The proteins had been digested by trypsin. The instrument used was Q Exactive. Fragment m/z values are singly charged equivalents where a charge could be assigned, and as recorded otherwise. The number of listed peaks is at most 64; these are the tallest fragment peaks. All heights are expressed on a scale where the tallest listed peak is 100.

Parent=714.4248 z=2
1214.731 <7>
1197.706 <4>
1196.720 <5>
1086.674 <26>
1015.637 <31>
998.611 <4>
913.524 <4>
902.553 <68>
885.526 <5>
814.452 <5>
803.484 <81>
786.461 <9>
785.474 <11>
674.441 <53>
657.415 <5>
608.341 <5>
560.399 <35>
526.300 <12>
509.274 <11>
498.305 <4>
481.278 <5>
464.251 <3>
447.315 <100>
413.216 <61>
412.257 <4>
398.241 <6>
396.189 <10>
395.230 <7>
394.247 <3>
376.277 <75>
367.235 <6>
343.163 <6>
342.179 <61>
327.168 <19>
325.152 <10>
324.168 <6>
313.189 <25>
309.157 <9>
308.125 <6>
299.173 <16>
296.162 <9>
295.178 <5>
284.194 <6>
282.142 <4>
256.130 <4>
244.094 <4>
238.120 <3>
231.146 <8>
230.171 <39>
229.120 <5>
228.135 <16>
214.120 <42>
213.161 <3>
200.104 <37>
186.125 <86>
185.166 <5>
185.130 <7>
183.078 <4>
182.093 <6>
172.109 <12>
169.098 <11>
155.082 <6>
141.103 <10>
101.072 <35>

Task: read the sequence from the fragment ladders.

The neutral mass of the precursor (m/z 714.4248, 2+) is 1426.835 Da.

y ladder, read from the C-terminal end, beginning with water plus a proton (19.018):
y1 376.277: +357.259 = K(+229.16)
y2 447.315: +71.038 = A
y3 560.399: +113.084 = L/I
y4 674.441: +114.042 = N
y5 803.484: +129.043 = E
y6 902.553: +99.069 = V
y7 1015.637: +113.084 = L/I
y8 1086.674: +71.037 = A
y9 1214.731: +128.057 = Q
Beyond the last y ion, up to the whole peptide (MH+): 213.11 = a gap that could be G + R, or N + V

b ladder (N-terminus first), start = proton (1.007):
b2 214.120: +213.113 = a gap that could be G + R, or N + V
b3 342.179: +128.059 = Q
b4 413.216: +71.037 = A
b5 526.300: +113.084 = L/I

What the steps support is <213.113>QALVENLAK[+229.1629]; they leave the rest open. L stands for leucine or isoleucine, which have the same mass.

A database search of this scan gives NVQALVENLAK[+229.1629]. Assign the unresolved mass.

NV accounts for the 213.113 gap (calc. 213.111).
The whole peptide comes to 1426.835 Da, against 1426.835 measured.

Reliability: confident
Peak identities:
101.072: Q immonium
172.109: internal QA-CO
185.130: internal AL
185.166: internal LV-CO
186.125: a2
200.104: internal QA
213.161: internal LV
214.120: b2
228.135: internal VQ
229.120: internal VE
230.171: cleaved tag
244.094: internal EN
299.173: internal VQA
313.189: internal QAL
324.168: b3-H2O
325.152: b3-NH3
342.179: b3
343.163: internal VEN
376.277: y1
396.189: b4-NH3
412.257: internal VQAL
413.216: b4
447.315: y2
498.305: a5
509.274: b5-NH3
526.300: b5
560.399: y3
608.341: b6-NH3
674.441: y4
785.474: y5-H2O
786.461: y5-NH3
803.484: y5
885.526: y6-NH3
902.553: y6
998.611: y7-NH3
1015.637: y7
1086.674: y8
1196.720: y9-H2O
1197.706: y9-NH3
1214.731: y9